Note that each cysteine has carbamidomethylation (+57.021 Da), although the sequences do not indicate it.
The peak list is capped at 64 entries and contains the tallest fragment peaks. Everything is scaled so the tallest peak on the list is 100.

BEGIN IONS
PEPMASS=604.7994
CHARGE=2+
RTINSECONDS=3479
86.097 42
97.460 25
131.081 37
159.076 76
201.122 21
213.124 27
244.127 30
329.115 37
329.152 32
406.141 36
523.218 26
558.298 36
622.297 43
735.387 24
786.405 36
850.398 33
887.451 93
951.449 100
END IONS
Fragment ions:
| m/z | ion |
|---|---|
| 622.297 | y5 |
| 735.387 | y6 +L |
| 850.398 | y7 +D |
| 951.449 | y8 +T |
| 159.076 | b2 +SA |
| 558.298 | y5-CH4SO |
| 786.405 | y7-CH4SO |
| 131.081 | a2 |
| 201.122 | int. VT |
| 86.097 | L/I immonium |
Proposed sequence: SAVTDLTQM[+15.9949]AR
Confidence: secure, 99%
Modifications: oxidation on M9
Formula: C48H85N15O19S
Bonds covered: 5 of 10
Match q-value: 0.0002
Neutral mass: 1207.584 Da
Order taken from the database: S1-A2, T7-R11

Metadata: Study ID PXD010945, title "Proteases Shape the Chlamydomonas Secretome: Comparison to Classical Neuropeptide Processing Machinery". The origin of the sample is Chlamydomonas reinhardtii. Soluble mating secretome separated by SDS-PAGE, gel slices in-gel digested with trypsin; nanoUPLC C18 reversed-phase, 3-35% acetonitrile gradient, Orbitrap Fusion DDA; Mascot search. The sample: material: soluble secretome of mating gametes; extract: SDS-PAGE gel slice, tryptic digest. The digestion used trypsin. Acquired on Orbitrap Fusion.